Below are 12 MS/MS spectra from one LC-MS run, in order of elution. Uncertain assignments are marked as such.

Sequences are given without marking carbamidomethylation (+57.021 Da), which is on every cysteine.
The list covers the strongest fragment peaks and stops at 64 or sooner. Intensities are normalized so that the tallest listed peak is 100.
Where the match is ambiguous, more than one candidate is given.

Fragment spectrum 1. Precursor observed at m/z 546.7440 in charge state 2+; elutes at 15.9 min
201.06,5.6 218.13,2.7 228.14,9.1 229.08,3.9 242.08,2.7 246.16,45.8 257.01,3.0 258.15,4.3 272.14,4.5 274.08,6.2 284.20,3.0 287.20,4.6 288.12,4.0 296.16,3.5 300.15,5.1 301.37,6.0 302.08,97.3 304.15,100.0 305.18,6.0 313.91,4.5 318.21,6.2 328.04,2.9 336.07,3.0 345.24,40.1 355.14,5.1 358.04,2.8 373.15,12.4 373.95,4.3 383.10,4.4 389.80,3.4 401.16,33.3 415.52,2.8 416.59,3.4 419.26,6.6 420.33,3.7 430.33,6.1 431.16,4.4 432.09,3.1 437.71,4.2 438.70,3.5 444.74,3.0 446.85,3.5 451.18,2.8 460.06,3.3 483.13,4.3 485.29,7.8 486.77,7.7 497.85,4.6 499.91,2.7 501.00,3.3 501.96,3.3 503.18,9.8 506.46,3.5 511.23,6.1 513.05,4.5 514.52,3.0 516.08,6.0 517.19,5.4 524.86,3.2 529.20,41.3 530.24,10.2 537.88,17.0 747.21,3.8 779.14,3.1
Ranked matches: no peptide assigned

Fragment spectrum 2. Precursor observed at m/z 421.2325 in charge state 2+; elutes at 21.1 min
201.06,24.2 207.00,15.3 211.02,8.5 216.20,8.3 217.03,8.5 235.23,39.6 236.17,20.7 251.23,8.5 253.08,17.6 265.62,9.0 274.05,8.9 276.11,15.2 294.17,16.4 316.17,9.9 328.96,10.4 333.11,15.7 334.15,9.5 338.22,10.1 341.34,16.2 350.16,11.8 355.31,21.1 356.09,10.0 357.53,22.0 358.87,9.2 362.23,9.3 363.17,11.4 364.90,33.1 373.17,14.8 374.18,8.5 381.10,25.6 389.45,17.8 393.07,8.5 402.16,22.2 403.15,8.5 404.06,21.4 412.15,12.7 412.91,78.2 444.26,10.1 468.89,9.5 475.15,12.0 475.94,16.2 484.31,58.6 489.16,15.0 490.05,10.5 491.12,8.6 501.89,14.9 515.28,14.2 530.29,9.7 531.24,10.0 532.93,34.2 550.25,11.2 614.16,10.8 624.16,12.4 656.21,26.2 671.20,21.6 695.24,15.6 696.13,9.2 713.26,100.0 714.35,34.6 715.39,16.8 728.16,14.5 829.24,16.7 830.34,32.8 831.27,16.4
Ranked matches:
* KGFQSFK 0.90
What each peak is: y2-H2O at 276.11 | y2 at 294.17 | b3-NH3 at 316.17 | b3 at 333.11 | y3 at 381.10 | p-H2O^2 at 412.15 | b5-NH3 at 531.24 | y5 at 656.21 | b6 at 695.24 | b6+i at 696.13 | y6 at 713.26 | y6+i at 714.35

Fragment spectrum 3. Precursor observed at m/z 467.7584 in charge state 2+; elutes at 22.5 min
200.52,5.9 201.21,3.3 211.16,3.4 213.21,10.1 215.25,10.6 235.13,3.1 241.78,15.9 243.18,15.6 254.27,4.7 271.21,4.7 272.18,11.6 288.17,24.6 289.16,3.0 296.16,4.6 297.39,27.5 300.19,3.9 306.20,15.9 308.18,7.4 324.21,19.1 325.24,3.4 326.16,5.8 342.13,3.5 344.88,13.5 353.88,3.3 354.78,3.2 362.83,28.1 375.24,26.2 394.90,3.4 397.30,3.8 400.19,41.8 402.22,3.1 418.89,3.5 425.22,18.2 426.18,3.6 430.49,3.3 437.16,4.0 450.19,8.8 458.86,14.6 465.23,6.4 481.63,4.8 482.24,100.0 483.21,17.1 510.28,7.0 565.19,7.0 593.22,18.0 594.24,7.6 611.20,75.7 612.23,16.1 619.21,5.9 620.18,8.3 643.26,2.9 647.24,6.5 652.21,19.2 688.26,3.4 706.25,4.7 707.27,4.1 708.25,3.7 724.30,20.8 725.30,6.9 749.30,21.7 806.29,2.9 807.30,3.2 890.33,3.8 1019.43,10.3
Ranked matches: not identified

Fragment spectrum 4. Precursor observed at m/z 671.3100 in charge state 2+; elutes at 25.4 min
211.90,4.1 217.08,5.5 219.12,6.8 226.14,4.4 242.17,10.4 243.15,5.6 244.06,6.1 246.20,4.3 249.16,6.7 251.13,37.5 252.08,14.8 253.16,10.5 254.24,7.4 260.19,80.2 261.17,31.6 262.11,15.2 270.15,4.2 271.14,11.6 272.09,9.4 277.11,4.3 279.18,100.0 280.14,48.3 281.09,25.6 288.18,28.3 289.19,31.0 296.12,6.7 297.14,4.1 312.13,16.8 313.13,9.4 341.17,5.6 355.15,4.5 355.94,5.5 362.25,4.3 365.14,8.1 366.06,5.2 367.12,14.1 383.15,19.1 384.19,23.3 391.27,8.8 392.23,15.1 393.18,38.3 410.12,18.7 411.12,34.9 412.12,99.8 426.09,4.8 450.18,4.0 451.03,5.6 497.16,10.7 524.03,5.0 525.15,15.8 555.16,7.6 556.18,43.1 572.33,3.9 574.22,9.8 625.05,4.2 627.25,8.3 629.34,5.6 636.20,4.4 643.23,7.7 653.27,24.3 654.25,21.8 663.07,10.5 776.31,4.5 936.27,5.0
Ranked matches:
* LYECISGTENR 0.55
* something unlisted 0.45
What each peak is: a2 at 249.16 | y2-H2O at 271.14 | b2 at 277.11 | y2 at 289.19 | y7 at 776.31 | y8 at 936.27

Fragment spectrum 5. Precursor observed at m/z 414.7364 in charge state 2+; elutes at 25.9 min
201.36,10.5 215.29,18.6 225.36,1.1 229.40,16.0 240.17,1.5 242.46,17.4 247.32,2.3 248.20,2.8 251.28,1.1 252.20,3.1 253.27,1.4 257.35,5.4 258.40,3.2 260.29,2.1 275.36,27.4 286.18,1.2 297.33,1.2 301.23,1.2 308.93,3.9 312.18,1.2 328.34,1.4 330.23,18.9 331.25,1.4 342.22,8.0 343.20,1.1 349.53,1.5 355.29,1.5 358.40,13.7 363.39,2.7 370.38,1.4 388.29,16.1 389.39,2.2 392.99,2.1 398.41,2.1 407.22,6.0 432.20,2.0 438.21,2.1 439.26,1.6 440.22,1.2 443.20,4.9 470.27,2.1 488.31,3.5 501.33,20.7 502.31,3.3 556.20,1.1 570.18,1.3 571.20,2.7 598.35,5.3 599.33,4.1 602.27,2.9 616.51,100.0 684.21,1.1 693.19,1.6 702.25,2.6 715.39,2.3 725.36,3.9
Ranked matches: no peptide assigned

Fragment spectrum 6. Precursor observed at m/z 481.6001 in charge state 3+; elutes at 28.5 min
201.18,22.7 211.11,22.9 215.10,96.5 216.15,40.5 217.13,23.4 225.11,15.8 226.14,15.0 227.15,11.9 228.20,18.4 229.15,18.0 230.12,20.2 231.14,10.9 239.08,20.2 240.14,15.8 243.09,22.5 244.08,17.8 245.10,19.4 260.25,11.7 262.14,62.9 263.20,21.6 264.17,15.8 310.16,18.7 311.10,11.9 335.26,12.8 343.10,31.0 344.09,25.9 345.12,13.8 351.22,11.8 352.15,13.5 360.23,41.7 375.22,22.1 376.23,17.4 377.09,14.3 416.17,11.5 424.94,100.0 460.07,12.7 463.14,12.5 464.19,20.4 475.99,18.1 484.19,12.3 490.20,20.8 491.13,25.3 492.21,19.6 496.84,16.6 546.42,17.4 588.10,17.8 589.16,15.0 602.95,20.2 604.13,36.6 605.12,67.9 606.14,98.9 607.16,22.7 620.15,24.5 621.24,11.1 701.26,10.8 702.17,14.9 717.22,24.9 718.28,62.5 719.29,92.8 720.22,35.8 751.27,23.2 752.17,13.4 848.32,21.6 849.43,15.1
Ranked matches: not identified

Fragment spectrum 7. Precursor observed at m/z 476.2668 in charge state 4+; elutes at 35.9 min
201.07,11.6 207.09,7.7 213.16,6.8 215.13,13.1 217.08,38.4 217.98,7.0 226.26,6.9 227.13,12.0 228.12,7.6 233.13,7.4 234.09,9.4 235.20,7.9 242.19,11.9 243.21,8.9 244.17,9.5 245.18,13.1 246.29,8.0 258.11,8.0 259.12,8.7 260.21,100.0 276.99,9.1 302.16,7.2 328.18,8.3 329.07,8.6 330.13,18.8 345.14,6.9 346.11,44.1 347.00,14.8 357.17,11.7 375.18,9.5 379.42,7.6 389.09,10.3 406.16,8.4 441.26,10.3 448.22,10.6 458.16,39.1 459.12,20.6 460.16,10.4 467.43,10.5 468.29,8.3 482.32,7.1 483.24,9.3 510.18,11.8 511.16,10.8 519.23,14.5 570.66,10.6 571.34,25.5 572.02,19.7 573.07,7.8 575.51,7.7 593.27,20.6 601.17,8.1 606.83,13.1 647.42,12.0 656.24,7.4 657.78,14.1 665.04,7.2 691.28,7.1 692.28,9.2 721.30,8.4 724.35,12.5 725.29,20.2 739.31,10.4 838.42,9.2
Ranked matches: no confident match

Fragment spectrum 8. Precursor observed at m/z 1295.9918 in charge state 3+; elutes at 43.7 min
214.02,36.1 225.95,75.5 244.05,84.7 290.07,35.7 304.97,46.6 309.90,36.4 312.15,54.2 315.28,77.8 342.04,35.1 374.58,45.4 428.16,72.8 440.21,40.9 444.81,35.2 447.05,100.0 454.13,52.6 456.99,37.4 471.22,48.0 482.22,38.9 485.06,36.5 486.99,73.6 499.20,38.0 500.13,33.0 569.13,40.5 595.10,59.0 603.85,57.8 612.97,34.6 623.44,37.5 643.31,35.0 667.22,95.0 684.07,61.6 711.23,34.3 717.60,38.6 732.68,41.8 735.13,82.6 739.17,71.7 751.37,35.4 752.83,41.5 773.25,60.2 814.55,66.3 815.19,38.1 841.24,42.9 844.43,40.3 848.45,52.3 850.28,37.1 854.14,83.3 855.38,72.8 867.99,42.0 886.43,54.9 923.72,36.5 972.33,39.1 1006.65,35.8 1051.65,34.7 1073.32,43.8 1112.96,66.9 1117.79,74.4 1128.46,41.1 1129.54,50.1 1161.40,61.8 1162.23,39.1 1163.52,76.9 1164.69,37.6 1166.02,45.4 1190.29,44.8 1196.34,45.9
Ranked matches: no confident match

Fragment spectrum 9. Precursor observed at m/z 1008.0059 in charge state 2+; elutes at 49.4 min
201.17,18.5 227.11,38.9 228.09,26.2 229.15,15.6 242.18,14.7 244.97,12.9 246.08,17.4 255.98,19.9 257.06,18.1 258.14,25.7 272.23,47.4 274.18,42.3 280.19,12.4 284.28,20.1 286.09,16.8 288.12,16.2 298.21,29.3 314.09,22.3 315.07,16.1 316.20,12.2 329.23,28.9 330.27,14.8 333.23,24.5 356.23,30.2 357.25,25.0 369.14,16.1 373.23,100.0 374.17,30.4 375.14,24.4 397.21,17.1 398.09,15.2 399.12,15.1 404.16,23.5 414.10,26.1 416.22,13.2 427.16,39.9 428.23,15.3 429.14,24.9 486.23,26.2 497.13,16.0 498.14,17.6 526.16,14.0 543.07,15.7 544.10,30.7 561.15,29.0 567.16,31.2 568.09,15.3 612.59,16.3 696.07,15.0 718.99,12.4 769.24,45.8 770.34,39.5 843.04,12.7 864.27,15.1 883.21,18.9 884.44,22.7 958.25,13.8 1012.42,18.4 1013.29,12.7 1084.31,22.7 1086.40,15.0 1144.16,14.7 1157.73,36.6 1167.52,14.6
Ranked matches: no confident match

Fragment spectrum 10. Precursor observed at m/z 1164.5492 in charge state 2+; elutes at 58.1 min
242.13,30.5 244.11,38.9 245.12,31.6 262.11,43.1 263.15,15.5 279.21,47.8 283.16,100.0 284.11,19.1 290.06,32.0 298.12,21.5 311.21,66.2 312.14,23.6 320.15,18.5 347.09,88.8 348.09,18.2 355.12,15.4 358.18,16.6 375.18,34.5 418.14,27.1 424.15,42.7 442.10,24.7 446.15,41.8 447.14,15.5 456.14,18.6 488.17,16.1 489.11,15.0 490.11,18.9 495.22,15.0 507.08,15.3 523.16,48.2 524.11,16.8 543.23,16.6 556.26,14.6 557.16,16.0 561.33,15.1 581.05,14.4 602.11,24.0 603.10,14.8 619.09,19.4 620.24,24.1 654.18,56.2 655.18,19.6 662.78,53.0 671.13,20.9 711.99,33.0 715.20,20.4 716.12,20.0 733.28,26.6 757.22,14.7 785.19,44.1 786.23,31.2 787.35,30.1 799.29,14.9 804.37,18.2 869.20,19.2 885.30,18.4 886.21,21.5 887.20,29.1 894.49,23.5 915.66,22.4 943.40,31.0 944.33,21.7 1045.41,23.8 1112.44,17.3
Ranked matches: no peptide assigned

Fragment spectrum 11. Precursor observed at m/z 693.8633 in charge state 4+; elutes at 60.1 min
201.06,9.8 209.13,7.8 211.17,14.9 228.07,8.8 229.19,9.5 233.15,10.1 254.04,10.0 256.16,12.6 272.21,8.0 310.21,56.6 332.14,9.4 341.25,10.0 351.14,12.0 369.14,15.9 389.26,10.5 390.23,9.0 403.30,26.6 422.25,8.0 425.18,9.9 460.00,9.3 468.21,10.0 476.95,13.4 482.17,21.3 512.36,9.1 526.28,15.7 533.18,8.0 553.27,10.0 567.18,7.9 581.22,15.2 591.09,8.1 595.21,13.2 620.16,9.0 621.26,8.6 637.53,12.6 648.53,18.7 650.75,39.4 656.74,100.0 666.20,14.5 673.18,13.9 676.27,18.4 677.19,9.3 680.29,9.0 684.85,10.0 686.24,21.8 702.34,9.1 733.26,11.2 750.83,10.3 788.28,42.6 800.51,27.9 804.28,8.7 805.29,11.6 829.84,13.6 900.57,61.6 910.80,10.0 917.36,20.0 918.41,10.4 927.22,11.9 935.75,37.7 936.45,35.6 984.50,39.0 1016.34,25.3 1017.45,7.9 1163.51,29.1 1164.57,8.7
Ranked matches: unknown

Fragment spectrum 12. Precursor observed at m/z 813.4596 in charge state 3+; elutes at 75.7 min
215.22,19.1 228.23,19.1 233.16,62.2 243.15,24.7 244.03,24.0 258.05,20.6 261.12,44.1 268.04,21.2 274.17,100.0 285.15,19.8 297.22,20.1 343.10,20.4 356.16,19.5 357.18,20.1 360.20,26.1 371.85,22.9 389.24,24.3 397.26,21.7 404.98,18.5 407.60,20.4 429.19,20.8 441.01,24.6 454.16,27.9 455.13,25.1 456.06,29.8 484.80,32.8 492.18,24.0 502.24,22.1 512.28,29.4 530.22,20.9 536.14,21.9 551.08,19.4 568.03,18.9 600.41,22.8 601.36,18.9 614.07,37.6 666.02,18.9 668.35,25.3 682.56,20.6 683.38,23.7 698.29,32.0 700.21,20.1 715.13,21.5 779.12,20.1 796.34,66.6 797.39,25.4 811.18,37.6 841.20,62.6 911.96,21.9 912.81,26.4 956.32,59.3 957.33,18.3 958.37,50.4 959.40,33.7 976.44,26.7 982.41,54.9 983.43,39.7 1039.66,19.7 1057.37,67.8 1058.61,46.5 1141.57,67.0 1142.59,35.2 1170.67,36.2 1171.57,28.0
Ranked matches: unidentified

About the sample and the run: The sample derives from Bacillus subtilis subsp. subtilis NCIB 3610 = ATCC 6051 = DSM 10. Sample conditions: strain: NCIB 3610; material: pellicle biofilm cells; time: 28 h. Enzymatic digestion was performed using trypsin. Fragment ions were generated by HCD. MS2 resolution: low (0.5 m/z tolerance).